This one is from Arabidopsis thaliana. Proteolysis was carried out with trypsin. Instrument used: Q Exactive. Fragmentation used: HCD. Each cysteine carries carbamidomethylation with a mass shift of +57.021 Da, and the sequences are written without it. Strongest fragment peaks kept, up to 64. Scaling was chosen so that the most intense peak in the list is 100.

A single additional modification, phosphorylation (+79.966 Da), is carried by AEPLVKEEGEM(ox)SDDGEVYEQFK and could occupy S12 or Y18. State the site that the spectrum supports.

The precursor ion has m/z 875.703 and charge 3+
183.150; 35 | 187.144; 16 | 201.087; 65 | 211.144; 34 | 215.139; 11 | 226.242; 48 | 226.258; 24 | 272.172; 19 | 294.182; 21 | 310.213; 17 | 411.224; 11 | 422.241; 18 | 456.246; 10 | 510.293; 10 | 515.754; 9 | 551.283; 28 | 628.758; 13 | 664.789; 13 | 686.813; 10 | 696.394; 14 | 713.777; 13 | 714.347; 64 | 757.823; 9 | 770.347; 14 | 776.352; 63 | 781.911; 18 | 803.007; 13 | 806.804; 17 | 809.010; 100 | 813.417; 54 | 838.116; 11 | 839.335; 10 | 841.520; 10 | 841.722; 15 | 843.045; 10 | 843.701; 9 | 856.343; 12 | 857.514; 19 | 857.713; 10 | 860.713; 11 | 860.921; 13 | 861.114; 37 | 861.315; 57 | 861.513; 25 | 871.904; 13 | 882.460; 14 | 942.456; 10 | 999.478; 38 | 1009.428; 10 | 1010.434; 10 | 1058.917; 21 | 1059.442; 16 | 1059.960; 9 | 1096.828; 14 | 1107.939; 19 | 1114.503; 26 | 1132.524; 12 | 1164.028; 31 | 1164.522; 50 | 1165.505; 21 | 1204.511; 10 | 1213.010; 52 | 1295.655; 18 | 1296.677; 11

Modified at S12: AEPLVKEEGEM(ox)S(ph)DDGEVYEQFK. Take y5 at 714.347, y6 at 813.417 and y8 at 999.478: this evidence fits S12 and not Y18.

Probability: 99%
Peak identities: 294.182 is y2; 422.241 is y3; 551.283 is y4; 714.347 is y5; 813.417 is y6; 942.456 is y7; 999.478 is y8; 1114.503 is y9; 1107.939 is y18 2+; 1213.010 is y20 2+; 809.010 is y20 3+; 201.087 is b2; 411.224 is b4; 510.293 is b5; 1009.428 is y17-H3PO4 2+; 1164.028 is y20-H3PO4 2+; 843.045 is precursor-H3PO4 3+; 310.213 is internal-PLV; 696.394 is internal-PLVKEE; 1164.522 is y20-H3PO4 2+ iso1